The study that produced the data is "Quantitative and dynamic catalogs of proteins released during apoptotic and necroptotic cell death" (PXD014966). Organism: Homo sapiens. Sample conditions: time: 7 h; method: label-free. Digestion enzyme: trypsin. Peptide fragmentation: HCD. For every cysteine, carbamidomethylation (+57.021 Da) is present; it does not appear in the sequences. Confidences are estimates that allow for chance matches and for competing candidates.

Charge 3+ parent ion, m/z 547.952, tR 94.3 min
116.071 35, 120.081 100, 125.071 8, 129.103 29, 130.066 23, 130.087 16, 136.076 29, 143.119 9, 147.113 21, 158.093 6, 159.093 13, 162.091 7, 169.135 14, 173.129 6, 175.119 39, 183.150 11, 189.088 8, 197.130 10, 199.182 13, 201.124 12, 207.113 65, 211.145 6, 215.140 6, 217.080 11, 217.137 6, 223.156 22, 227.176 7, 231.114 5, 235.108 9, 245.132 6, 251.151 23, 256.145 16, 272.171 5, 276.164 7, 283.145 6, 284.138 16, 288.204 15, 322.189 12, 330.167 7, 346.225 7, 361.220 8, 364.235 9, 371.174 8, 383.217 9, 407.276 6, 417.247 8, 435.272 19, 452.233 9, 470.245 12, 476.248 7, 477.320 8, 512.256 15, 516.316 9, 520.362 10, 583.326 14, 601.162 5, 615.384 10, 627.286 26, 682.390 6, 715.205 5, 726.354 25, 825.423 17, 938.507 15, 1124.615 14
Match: SFPWSVLVVDEAHR [99%]
Mods: none | Intensity explained: 41% | Backbone bonds with an ion: 9 of 13 | Organism: Homo sapiens | Measured neutral mass: 1640.834 Da | Order taken from the database: S1-F2, P3-W4, S5-V6, A12-H13
Fragment annotation:
- 175.12: y1 +R
- 383.22: y3 +AH
- 512.26: y4 +E
- 627.29: y5 +D
- 726.35: y6 +V
- 825.42: y7 +V
- 938.51: y8 +L
- 1124.62: y10 +SV
- 235.11: b2 +SF
- 158.09: y1-NH3
- 207.11: a2
- 371.17: int PWS
- 583.33: int PWSVL
- 682.39: int PWSVLV
- 120.08: immonium F
- 159.09: immonium W